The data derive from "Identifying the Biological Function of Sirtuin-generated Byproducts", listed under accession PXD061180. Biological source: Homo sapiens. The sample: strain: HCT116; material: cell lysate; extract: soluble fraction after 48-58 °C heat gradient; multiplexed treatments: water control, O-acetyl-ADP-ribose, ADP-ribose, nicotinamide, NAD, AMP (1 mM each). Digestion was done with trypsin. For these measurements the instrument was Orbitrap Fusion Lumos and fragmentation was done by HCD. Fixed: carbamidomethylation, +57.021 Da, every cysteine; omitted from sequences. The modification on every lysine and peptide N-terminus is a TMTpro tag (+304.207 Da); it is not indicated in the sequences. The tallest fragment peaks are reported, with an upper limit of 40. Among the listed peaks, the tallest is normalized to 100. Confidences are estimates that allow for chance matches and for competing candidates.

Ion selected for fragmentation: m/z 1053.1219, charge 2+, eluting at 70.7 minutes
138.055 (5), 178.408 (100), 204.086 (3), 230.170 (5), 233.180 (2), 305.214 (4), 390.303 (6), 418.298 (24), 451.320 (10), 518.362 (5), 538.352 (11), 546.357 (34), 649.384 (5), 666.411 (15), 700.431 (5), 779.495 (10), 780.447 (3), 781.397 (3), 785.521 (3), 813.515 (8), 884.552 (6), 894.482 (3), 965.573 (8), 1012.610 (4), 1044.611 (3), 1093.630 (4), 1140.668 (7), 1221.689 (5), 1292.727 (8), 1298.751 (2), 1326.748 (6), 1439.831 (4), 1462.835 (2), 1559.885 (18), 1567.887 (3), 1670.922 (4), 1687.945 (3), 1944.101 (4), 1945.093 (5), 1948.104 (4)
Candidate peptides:
1. LQPGIAQQWIQSK	firm
Modifications: only the fixed ones
Intensity explained: 63%
Cleavages seen: 12 of 12
Source protein: Receptor-interacting serine/threonine-protein kinase 2 (RIPK2, O43353)
Location: 431-443
Observed mass: 2104.229 Da
Peak labels:
138.055 5 ?
178.408 100 ?
204.086 3 ?
230.170 5 ?
233.180 2 ?
305.214 4 whole tag
390.303 6 a1
418.298 24 b1
451.320 10 y1
518.362 5 a2
538.352 11 y2
546.357 34 b2
649.384 5 y3-NH3
666.411 15 y3
700.431 5 b4
779.495 10 y4
780.447 3 y11^2+
781.397 3 ?
785.521 3 a5
813.515 8 b5
884.552 6 b6
894.482 3 ?
965.573 8 y5
1012.610 4 b7
1044.611 3 p-NH3^2+
1093.630 4 y6
1140.668 7 b8
1221.689 5 y7
1292.727 8 y8
1298.751 2 a9
1326.748 6 b9
1439.831 4 b10
1462.835 2 y10
1559.885 18 y11
1567.887 3 b11
1670.922 4 y12-NH3
1687.945 3 y12
1944.101 4 ?
1945.093 5 ?
1948.104 4 ?